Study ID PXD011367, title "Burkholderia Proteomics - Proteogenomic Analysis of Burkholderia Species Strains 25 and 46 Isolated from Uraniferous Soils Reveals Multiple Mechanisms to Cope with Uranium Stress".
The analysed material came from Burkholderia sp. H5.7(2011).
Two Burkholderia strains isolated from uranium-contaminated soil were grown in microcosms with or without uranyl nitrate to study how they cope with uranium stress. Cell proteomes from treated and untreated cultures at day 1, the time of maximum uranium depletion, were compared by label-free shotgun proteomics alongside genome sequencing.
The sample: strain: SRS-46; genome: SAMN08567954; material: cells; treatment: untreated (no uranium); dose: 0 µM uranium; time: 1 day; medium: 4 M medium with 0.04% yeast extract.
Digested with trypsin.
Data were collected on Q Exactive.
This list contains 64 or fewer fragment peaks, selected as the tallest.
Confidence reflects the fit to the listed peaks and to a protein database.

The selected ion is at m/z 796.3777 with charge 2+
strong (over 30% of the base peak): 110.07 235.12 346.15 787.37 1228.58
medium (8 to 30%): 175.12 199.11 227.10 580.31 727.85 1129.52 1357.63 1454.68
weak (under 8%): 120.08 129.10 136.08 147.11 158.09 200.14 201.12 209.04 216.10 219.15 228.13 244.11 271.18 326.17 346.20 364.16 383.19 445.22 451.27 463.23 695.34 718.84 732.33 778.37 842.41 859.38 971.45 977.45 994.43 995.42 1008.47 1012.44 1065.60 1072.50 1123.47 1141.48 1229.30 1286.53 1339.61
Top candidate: HPEVGTEFDEYLR (very high, 99%)
Mods: none; Error: +5.9 ppm; Explained intensity: 92%; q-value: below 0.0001; Order not fixed by the main ion series: Y11-L12
What each peak is: 110.07 (H immonium), 120.08 (F immonium), 136.08 (Y immonium), 158.09 (y1-NH3), 175.12 (y1), 199.11 (int. PE-CO), 227.10 (int. PE), 235.12 (b2), 271.18 (y2-NH3), 326.17 (int. PEV), 346.15 (b3-H2O), 364.16 (b3), 383.19 (int. PEVG), 445.22 (b4-H2O), 451.27 (y3), 463.23 (b4), 580.31 (y4), 695.34 (y5), 718.84 (y12-H2O^2), 727.85 (y12^2), 732.33 (b7-H2O), 787.37 (p-H2O^2), 842.41 (y6), 971.45 (y7), 994.43 (b9-H2O), 1012.44 (b9), 1072.50 (y8), 1123.47 (b10-H2O), 1129.52 (y9), 1141.48 (b10), 1228.58 (y10), 1286.53 (b11-H2O), 1339.61 (y11-H2O), 1357.63 (y11), 1454.68 (y12)